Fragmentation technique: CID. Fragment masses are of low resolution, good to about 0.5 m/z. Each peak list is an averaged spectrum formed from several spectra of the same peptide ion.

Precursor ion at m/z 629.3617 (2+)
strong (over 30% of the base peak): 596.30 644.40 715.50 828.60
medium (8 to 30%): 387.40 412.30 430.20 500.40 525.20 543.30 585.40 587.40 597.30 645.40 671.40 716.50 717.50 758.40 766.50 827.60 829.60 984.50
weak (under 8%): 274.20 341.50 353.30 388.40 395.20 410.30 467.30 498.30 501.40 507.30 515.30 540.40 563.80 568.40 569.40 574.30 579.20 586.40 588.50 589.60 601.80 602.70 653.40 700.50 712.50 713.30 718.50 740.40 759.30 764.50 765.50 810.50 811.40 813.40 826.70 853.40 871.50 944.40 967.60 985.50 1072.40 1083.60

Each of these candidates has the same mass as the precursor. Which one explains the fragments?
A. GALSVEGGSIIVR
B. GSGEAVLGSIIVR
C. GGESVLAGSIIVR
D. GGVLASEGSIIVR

C, which is GGESVLAGSIIVR. b and y ions matched to peaks: 10 for A, 11 for B, 14 for C and 10 for D.

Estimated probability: 99%
Explained peaks:
  644.40 y6
  828.60 y8
  715.50 y7
  596.30 b7-H2O
  829.60 y8 M+1
  645.40 y6 M+1
  587.40 y5
  716.50 y7 M+1
  543.30 b6
  525.20 b6-H2O
  984.50 b11
  387.40 y3
  412.30 b5-H2O
  430.20 b5
  758.40 b9
  597.30 b7-H2O M+1
  500.40 y4
  671.40 b8
  274.20 y2
  853.40 b10-H2O
  1083.60 b12
  985.50 b11 M+1
  740.40 b9-H2O
  653.40 b8-H2O
  810.50 y8-H2O
  871.50 b10
  515.30 a6
  569.40 y5-H2O
  388.40 y3 M+1
  588.50 y5 M+1
  759.30 b9 M+1